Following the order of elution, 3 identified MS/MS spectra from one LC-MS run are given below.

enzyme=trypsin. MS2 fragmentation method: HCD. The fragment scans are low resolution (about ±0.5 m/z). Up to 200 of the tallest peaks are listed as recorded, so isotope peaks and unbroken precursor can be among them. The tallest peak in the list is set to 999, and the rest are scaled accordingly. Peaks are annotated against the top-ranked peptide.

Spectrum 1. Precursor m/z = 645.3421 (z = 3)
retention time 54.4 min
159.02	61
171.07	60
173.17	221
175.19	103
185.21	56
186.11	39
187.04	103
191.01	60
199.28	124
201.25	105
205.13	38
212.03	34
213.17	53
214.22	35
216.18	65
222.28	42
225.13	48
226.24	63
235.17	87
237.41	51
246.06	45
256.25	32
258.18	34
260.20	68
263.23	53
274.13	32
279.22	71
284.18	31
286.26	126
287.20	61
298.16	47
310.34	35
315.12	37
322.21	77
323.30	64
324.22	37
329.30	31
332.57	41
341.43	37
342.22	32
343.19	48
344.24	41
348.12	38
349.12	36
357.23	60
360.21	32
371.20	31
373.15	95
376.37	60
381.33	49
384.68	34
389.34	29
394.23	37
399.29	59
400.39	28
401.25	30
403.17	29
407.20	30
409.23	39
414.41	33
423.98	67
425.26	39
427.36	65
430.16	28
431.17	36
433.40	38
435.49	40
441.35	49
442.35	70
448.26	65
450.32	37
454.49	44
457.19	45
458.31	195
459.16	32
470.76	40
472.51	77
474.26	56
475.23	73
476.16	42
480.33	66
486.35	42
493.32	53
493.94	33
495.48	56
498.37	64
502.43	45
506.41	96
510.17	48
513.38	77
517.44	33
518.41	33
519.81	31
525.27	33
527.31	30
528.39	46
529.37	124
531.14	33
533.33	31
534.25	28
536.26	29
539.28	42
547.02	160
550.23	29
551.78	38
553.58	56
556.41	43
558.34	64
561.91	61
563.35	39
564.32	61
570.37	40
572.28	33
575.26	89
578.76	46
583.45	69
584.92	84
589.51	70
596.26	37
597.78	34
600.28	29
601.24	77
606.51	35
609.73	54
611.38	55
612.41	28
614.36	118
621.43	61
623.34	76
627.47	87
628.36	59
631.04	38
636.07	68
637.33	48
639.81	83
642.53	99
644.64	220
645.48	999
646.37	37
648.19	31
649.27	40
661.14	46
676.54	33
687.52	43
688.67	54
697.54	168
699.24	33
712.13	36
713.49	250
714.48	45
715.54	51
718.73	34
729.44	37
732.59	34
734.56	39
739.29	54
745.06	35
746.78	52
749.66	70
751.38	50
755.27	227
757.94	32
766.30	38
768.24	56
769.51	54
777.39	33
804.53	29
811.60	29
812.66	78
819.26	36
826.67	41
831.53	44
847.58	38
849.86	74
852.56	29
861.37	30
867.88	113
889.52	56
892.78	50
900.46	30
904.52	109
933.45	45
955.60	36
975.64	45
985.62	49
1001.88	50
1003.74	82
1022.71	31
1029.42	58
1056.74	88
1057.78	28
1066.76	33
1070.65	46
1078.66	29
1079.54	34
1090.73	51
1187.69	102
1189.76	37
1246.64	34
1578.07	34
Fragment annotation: 175.19 is y1 +R, 458.31 is y4 +PAD, 529.37 is y5 +A, 642.53 is y6 +L, 713.49 is y7 +A, 812.66 is y8 +V, 975.64 is y9 +Y, 1090.73 is y10 +D, 1187.69 is y11 +P, 755.27 is y14++ +PSH, 867.88 is y16++ +PK, 201.25 is b2 +SL, 480.33 is b9++, 561.91 is b10++ +Y, 611.38 is b11++ +V, 506.41 is b5-NH3, 729.44 is b7-H2O, 173.17 is a2, 639.81 is parent-H2O+++, 459.16 is y4 13C, 714.48 is y7 13C
Leading candidate: SLPKPSHPDYVALAPADR (very high, 99%)

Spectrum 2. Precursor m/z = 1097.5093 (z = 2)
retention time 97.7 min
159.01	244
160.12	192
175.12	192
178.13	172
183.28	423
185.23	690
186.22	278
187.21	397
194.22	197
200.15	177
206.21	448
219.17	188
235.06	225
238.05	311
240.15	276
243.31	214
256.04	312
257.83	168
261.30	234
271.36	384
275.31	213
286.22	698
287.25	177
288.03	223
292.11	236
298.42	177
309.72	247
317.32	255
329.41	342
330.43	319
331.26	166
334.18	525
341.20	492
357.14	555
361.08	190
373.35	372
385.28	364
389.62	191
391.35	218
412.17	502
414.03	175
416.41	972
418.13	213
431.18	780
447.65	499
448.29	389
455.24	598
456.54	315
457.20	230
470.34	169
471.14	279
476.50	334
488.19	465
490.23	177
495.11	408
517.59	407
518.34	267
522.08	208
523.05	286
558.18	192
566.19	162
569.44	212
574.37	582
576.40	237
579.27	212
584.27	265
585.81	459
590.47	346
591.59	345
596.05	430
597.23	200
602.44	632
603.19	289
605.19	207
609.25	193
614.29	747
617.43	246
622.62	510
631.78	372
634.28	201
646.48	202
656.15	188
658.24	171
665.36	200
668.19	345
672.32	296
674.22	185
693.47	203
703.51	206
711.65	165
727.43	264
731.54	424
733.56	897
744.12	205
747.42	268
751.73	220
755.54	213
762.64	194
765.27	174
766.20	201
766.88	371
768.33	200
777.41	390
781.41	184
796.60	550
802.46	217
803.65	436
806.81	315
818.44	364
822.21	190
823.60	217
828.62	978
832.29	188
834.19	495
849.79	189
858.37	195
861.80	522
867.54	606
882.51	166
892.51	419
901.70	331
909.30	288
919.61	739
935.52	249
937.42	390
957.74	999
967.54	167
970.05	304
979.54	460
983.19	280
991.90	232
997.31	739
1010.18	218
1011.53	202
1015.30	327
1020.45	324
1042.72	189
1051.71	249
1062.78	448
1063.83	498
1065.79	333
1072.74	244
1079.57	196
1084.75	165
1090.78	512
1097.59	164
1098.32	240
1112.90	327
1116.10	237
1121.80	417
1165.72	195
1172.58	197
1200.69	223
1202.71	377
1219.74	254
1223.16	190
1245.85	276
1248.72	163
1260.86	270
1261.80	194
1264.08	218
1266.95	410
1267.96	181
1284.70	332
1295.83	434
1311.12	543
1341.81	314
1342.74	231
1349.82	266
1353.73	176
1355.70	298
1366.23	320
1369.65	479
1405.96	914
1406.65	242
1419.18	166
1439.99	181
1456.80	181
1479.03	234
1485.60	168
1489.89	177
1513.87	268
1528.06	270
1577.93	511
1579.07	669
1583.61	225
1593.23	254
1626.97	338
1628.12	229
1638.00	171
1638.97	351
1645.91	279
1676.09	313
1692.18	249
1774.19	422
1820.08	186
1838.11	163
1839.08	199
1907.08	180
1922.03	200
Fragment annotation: 175.12 is y1 +R, 416.41 is y4 +GAI, 602.44 is y6 +SV, 731.54 is y7 +E, 828.62 is y8 +P, 957.74 is y9 +E, 1072.74 is y10 +D, 1219.74 is y11 +M[Oxidation], 1405.96 is y13 +GE, 703.51 is y13++, 1577.93 is y15 +GD, 1838.11 is y17 +FL, 919.61 is y17++, 286.22 is b2 +VW, 357.14 is b3 +A, 617.43 is b5 +FL, 1907.08 is b18, 329.41 is a3, 646.48 is a6, 1839.08 is y17 13C
Leading candidate: VWAFLGDGEM[Oxidation]DEPESVGAIR (high, 90%)

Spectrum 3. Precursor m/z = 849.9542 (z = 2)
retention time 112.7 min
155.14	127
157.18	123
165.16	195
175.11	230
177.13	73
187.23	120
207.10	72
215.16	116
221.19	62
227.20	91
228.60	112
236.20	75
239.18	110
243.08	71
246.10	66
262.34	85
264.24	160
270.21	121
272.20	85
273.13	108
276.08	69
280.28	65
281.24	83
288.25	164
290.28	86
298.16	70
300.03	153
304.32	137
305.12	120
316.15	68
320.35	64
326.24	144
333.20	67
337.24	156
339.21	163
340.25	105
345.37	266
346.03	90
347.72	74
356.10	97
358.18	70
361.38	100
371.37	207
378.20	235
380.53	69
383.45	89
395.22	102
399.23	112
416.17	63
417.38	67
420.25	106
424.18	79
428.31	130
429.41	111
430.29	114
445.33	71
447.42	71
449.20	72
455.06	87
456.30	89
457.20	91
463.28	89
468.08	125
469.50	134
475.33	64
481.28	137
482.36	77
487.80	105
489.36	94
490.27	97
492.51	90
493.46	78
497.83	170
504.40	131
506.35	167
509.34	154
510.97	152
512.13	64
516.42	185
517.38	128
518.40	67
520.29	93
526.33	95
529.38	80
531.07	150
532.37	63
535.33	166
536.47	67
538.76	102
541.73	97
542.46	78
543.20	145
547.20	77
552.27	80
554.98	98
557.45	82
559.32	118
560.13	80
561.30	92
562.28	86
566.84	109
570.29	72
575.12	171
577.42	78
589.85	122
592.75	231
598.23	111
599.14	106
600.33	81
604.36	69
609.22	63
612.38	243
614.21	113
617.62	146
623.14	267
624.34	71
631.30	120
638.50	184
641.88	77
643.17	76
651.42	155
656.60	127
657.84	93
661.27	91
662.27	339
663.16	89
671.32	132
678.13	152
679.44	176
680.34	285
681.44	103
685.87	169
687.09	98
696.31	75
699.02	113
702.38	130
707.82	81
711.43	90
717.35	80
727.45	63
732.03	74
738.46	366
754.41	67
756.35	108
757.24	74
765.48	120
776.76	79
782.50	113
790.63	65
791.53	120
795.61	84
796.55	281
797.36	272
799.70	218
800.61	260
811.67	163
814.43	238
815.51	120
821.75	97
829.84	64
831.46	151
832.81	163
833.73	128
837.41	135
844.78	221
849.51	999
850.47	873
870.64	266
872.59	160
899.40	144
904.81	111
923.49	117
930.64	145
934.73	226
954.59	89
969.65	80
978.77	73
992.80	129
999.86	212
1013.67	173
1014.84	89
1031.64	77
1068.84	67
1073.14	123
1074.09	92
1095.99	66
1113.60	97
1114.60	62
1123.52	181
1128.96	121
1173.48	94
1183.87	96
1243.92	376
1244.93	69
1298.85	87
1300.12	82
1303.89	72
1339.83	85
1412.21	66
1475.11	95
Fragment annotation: 175.11 is y1 +R, 345.37 is y3 +GL, 529.38 is y5 +AL, 799.70 is y8 +QAA, 870.64 is y9 +A, 999.86 is y10 +E, 1183.87 is y12 +AL, 592.75 is y12++, 1298.85 is y13 +D, 516.42 is b5, 383.45 is b4-H2O, 288.25 is b3 or y2
Leading candidate: TGELDALEAQAAALGLR (high, 90%)